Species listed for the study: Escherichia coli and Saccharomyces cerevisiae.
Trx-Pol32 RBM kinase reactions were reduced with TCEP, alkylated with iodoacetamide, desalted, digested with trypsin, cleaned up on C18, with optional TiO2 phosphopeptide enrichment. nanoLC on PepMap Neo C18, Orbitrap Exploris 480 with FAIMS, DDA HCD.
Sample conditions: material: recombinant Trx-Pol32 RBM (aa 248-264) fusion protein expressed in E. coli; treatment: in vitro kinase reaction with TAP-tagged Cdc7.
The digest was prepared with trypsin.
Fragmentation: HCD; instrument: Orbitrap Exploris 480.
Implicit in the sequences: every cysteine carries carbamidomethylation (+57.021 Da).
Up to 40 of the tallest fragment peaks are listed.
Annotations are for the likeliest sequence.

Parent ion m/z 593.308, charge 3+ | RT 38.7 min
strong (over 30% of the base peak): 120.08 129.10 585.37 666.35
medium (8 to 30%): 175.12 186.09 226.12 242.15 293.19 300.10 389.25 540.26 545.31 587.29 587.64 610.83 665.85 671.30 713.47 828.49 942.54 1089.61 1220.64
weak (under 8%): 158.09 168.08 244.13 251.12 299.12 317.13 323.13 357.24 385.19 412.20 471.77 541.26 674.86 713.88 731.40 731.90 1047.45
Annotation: y1 (175.12) | y3 (389.25) | y5 (585.37) | y5^2 (293.19) | y6 (713.47) | y6^2 (357.24) | y7 (828.49) | y8 (942.54) | y8^2 (471.77) | y9 (1089.61) | y9^2 (545.31) | y10 (1220.64) | y10^2 (610.83) | y11^2 (674.86) | y12^2 (731.40) | b2 (186.09) | b3 (317.13) | y11-18^2 (665.85) | y11-17^2 (666.35) | b2-18 (168.08) | b3-18 (299.12) | b3-17 (300.10) | b4-18 (412.20) | b5-18 (540.26) | b6-18 (671.30) | b9-18 (1047.45) | a2 (158.09) | int LQ (242.15) | int DK (244.13) | Imm-F (120.08) | y12^2 iso1 (731.90)
Suggested sequence: QGMLQMFNDKPVTLR
Posterior probability: 99%
Molecular formula: C77H128N22O22S2
Bonds covered: 11 of 14
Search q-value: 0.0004
Observed mass: 1776.902 Da